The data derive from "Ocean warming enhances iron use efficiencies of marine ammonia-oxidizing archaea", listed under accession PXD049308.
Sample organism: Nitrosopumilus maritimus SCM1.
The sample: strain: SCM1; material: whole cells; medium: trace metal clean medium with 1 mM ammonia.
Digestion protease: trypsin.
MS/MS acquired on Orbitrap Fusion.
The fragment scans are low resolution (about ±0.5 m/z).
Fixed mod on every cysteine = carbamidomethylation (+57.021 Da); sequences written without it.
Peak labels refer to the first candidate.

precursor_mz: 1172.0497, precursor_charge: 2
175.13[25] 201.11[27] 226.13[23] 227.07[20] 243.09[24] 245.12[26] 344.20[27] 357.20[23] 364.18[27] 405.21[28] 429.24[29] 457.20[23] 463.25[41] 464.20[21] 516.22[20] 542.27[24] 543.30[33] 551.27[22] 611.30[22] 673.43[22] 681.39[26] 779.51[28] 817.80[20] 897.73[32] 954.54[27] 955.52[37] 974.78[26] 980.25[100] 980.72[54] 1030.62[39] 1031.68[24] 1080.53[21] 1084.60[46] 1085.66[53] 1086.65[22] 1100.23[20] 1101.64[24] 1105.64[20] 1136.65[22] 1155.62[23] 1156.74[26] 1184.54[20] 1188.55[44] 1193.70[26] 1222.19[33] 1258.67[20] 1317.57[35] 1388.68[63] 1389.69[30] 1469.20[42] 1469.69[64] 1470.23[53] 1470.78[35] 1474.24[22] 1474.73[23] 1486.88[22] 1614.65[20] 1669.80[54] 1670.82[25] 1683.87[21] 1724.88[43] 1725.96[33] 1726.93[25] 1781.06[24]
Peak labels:
- 681.39: y5
- 954.54: y8
- 1101.64: y9
- 1188.55: y10
- 1317.57: y11
- 1388.68: y12
- 1669.80: y15
- 955.52: b9
- 1155.62: b11
- 1389.69: b13
- 405.21: y3-H2O
- 542.27: b5-H2O
- 1670.82: y15 13C
Putative peptide: SEITENPAIAESFSSVEEFEK
How sure: 90%
Modified residues: none
Chemical formula: C102H155N23O40
Precursor error: +2.0 ppm
Share of listed intensity explained: 22%
Cleavages seen: 7 of 20
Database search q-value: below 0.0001
Source protein: Binding-protein-dependent transport systems inner membrane component (Nmar_0719, A9A4C6)